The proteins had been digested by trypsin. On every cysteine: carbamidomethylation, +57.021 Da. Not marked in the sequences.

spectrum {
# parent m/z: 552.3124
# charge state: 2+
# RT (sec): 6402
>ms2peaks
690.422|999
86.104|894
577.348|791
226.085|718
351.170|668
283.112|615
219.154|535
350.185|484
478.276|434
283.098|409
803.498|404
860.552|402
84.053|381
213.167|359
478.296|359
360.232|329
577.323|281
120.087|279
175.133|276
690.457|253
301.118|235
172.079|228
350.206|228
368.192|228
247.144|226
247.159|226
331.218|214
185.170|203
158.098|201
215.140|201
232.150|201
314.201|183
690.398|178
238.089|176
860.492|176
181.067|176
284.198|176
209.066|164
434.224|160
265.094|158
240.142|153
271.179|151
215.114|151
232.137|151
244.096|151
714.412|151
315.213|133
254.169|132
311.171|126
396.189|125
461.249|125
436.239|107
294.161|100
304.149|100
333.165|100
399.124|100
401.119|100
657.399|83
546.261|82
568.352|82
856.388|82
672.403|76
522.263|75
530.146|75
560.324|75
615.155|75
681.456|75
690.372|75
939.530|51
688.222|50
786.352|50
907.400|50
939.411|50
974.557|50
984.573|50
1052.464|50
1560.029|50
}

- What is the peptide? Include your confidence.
  ENGILVFVGR
Confidence: firm, 99%
Could also be: none found

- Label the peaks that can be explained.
  * 232.137 = y2
* 331.218 = y3
* 478.276 = y4
* 577.348 = y5
* 690.422 = y6
* 803.498 = y7
* 860.552 = y8
* 974.557 = y9
* 244.096 = b2
* 301.118 = b3
* 158.098 = y1-NH3
* 215.114 = y2-NH3
* 461.249 = y4-NH3
* 560.324 = y5-NH3
* 226.085 = b2-H2O
* 283.098 = b3-H2O
* 396.189 = b4-H2O
* 284.198 = int(GIL)
* 360.232 = int(LVF)

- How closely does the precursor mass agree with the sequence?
  Referenced to the computed m/z of 552.3140, the error is -2.9 ppm.

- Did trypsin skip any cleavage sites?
  Zero.

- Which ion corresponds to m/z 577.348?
  It is y5 at m/z 577.348: the last 5 residues (VFVGR), charge 1+.